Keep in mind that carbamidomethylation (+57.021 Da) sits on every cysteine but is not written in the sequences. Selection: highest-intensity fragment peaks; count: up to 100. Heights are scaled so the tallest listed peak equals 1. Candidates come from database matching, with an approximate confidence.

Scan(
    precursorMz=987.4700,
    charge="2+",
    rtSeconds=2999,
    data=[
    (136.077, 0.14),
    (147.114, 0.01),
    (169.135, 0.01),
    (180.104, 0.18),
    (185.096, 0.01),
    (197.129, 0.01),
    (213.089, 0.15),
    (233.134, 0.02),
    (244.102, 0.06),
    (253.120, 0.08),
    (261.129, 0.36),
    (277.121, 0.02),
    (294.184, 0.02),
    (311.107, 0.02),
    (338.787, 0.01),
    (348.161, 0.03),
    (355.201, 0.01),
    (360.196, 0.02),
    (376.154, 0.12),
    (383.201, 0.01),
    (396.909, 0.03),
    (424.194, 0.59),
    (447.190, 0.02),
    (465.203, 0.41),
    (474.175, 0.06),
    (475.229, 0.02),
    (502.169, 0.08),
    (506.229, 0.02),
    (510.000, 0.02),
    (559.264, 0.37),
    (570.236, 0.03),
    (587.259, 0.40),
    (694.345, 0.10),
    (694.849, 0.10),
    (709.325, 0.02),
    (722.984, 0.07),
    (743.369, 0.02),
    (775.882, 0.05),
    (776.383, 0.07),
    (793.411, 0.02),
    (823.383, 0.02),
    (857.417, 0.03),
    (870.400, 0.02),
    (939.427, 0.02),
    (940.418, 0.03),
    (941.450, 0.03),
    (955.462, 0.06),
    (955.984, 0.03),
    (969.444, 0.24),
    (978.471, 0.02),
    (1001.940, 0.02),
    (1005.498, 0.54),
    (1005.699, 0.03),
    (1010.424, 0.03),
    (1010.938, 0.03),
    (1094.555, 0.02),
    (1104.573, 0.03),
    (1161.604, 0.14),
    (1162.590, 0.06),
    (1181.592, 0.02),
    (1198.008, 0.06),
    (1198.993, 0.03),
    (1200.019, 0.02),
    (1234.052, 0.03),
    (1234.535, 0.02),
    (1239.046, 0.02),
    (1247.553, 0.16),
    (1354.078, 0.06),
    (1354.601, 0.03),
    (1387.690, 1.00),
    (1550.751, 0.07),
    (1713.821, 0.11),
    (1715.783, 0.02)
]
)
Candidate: LM(ox)YYPEGVPDEEQLFK (confident, 99%)
Bond coverage: 9 of 15
Protein's organism: Homo sapiens
What each peak is: 1387.690 [y12], 424.194 [b3], 1005.498 [y8], 587.259 [b4], 559.264 [a4], 261.129 [b2], 969.444 [b8], 213.089 [int PD], 136.077 [Imm-Y], 1161.604 [y10], 1713.821 [y14], 694.849 [y12^2+ iso1], 694.345 [y12^2+], 776.383 [y6-NH3], 1550.751 [y13], 474.175 [int M(ox)YY], 775.882 [y13^2+], 1104.573 [y9], 857.417 [y14^2+], 941.450 [a8], 978.471 [precursor-H2O^2+], 294.184 [y2], 793.411 [y6], 447.190 [int YPEG], 311.107 [int M(ox)Y], 360.196 [b3-CH4SO], 233.134 [a2], 147.114 [y1], 197.129 [b2-CH4SO]

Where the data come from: The origin of the sample is Homo sapiens. Fragmentation | HCD.